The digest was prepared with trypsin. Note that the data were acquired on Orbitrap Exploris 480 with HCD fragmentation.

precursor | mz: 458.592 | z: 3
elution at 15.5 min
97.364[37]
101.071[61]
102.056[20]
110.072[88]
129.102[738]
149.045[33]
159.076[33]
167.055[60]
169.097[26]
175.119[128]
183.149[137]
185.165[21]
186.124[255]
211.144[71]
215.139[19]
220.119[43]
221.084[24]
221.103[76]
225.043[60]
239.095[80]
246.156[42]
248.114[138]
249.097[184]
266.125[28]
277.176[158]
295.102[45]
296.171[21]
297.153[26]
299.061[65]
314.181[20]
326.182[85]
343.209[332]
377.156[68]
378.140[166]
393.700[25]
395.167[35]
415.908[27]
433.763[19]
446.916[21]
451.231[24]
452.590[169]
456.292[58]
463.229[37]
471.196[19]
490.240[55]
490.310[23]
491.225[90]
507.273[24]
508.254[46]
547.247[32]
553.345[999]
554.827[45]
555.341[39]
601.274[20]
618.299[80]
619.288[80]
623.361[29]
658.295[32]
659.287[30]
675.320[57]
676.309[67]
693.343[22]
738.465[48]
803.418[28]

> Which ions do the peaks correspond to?
y1 +R 175.12; y2 +A 246.16; y3 +P 343.21; y4 +L 456.29; y5 +P 553.35; y5^2+ 277.18; y7 +GK 738.47; y8^2+ +Q 433.76; y9^2+ +L 490.31; y10^2+ +E 554.83; y11^2+ +H 623.36; y11^3+ 415.91; b2 +QH 266.13; b3 +E 395.17; b4 +L 508.25; y3-NH3 326.18; b2-H2O 248.11; b2-NH3 249.10; b3-H2O 377.16; b3-NH3 378.14; b4-H2O 490.24; b4-NH3 491.23; b5-H2O 618.30; b5-NH3 619.29; b6-H2O 675.32; b6-NH3 676.31; b7-H2O 803.42; b8-NH3^2+ 451.23; a1 101.07; p-H2O^3+ 452.59; internal PA 169.10; internal PL-CO 183.15; internal GK 186.12; internal PL 211.14; internal QGK 314.18; Imm-E 102.06; Imm-H 110.07

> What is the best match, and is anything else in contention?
{"QHELQGKPLPAR": "99%"}